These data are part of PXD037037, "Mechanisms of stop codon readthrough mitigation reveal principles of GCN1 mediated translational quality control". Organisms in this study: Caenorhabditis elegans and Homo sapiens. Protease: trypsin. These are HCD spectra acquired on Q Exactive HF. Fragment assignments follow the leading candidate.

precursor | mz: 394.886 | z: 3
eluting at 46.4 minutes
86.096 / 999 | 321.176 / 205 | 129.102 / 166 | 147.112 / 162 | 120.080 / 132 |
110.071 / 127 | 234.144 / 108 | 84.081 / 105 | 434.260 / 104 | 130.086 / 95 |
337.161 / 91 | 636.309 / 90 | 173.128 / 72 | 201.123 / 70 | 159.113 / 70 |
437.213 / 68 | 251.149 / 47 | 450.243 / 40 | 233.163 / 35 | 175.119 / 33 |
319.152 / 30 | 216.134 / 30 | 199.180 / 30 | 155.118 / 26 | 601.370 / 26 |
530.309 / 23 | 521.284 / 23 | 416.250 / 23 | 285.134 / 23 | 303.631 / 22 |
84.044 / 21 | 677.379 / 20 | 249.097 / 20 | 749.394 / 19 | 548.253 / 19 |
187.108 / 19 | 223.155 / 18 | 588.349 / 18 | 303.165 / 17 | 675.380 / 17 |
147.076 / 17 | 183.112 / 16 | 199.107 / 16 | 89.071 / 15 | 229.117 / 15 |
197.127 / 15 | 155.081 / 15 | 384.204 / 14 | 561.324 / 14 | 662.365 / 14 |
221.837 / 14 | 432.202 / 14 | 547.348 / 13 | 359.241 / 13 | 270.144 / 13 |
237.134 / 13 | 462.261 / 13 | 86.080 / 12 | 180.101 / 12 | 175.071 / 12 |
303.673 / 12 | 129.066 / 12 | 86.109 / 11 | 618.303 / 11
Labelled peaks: 147.112 -> y1 +K, 234.144 -> y2 +S, 321.176 -> y3 +S, 434.260 -> y4 +L, 547.348 -> y5 +I, 662.365 -> y6 +D, 337.161 -> b3 +AQH, 450.243 -> b4 +L, 521.284 -> b5 +A, 636.309 -> b6 +D, 749.394 -> b7 +I, 129.102 -> y1-H2O, 130.086 -> y1-NH3, 216.134 -> y2-H2O, 303.165 -> y3-H2O, 416.250 -> y4-H2O, 319.152 -> b3-H2O, 618.303 -> b6-H2O, 147.076 -> SS-CO internal, 173.128 -> LS-CO internal, 175.071 -> SS internal, 183.112 -> LS-H2O internal, 201.123 -> LS internal, 223.155 -> HL-CO internal, 229.117 -> DI internal, 251.149 -> HL internal, 437.213 -> HLAD internal, 84.044 -> immonium Q-NH3, 84.081 -> immonium K-NH3, 86.096 -> immonium L/I, 110.071 -> immonium H
Proposed sequence: AQHLADILSSK - 0.99
Modified residues: none | Chemical formula: C51H87N15O17 | Monoisotopic mass: 1181.6404 Da | Intensity explained: 79% | Bond coverage: 8 of 10 | From protein: Probable ATP-dependent RNA helicase DDX20 (DDX20, Q9UHI6) | Position in protein: 322-332 | Neutral mass: 1181.636 Da | Residues whose order the peaks leave open: A1-H3